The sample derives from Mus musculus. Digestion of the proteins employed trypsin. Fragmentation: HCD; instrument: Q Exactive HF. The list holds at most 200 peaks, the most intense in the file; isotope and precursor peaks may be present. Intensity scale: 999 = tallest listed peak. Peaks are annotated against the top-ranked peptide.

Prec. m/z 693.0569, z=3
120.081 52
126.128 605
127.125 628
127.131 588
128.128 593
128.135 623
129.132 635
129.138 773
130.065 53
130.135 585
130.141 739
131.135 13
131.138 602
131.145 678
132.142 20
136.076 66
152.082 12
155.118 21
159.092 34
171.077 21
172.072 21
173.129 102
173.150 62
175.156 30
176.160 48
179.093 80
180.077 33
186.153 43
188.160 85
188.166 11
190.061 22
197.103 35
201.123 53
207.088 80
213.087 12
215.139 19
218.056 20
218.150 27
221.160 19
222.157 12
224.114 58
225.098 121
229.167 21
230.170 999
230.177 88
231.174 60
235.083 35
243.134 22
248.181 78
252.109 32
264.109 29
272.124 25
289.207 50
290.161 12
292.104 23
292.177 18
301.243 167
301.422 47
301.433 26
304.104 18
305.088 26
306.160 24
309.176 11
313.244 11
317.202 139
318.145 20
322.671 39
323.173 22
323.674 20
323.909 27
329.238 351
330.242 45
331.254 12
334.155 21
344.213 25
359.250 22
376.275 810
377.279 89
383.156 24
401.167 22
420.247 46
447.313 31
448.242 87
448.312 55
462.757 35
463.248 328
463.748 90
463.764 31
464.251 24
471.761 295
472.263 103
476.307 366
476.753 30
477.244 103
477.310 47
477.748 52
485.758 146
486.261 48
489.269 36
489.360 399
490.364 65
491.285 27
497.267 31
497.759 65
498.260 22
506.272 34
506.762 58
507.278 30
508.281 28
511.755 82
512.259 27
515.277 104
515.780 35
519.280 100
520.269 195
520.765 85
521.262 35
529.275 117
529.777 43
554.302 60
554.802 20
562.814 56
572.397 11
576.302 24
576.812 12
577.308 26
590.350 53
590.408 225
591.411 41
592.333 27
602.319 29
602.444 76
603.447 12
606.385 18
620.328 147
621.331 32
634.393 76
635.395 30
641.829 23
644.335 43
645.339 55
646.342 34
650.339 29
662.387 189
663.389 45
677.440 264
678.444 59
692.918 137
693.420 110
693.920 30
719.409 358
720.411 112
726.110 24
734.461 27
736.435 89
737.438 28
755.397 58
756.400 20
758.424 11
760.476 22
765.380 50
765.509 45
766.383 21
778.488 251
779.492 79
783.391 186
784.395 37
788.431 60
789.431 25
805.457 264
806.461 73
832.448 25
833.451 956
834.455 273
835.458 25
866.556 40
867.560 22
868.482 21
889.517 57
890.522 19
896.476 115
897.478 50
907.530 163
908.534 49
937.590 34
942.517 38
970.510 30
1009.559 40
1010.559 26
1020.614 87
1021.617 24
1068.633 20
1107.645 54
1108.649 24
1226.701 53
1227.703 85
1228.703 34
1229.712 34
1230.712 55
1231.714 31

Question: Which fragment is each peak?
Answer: 120.08 immonium F, 126.13 tag reporter, 127.13 tag reporter, 127.13 tag reporter, 128.13 tag reporter, 128.14 tag reporter, 129.13 tag reporter, 129.14 tag reporter, 130.14 tag reporter, 130.14 tag reporter, 131.14 tag reporter, 131.14 tag reporter, 131.15 tag reporter, 132.14 tag reporter iso1, 159.09 immonium W, 172.07 internal-GN, 173.13 internal-SL-CO, 197.10 internal-HS-CO, 201.12 internal-SL, 207.09 internal-HS-H2O, 215.14 internal-TI, 224.11 internal-NH-CO, 225.10 internal-HS, 230.17 tag ion, 231.17 tag ion iso1, 243.13 internal-LE, 252.11 internal-NH, 301.24 a1+, 306.16 internal-FW-CO, 329.24 b1+, 330.24 b1+ iso1, 334.16 internal-FW, 359.25 y1-NH3+, 376.28 y1+, 377.28 y1+ iso1, 448.31 a2+, 476.31 b2+, 476.75 b6-H2O++, 477.24 b6-NH3++, 477.31 b2+ iso1, 477.75 b6-NH3++ iso1, 485.76 b6++, 486.26 b6++ iso1, 489.36 y2+, 490.36 y2+ iso1, 520.27 b7-H2O++, 529.28 b7++, 529.78 b7++ iso1, 572.40 y3-H2O+, 576.81 b8-H2O++, 577.31 b8-NH3++, 590.41 y3+, 591.41 y3+ iso1, 634.39 a3+, 635.40 a3+ iso1, 641.83 b9-NH3++, 650.34 b9++, 662.39 b3+, 663.39 b3+ iso1, 677.44 y4+, 678.44 y4+ iso1, 719.41 b4+, 720.41 b4+ iso1, 760.48 y5-H2O+, 778.49 y5+, 779.49 y5+ iso1, 805.46 a5+, 806.46 a5+ iso1, 833.45 b5+, 834.46 b5+ iso1, 835.46 b5+ iso2, 889.52 y6-H2O+, 890.52 y6-H2O+ iso1, 907.53 y6+, 908.53 y6+ iso1, 942.52 a6+, 970.51 b6+, 1020.61 y7+, 1021.62 y7+ iso1, 1107.65 y8+, 1108.65 y8+ iso1, 1226.70 y9-H2O+

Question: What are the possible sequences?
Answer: [+229.1629]-VFWGNHSLETSTIK[+229.1629], near certain